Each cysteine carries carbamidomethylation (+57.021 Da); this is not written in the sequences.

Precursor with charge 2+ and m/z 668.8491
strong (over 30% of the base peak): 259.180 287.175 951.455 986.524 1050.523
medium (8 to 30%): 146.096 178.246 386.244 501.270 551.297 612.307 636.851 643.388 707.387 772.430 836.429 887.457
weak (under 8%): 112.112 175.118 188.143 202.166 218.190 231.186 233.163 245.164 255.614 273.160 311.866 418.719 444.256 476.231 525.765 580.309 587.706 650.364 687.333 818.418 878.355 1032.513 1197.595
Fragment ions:
m/z 175.118: y1 +R
m/z 551.297: y4 +TM(ox)K
m/z 650.364: y5 +V
m/z 707.387: y6 +G
m/z 836.429: y7 +E
m/z 418.719: y7^2+
m/z 951.455: y8 +D
m/z 476.231: y8^2+
m/z 1050.523: y9 +V
m/z 525.765: y9^2+
m/z 1197.595: y10 +F
m/z 287.175: b2 +(+26)-IF
m/z 386.244: b3 +V
m/z 501.270: b4 +D
m/z 687.333: b6 +EG
m/z 887.457: b8 +VT
m/z 643.388: y6-CH4SO
m/z 772.430: y7-CH4SO
m/z 818.418: y7-H2O
m/z 986.524: y9-CH4SO
m/z 1032.513: y9-H2O
m/z 612.307: b5-H2O
m/z 112.112: a1
m/z 259.180: a2
m/z 636.851: p-CH4SO^2+
Matches:
#1 (+26)-IFVDEGVTM(ox)KR [fair]
Measured neutral mass: 1335.684 Da

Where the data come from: Derived from Prevotella intermedia ATCC 25611 = DSM 20706. Proteins were subjected to digestion with trypsin. Instrument | Orbitrap Fusion Lumos.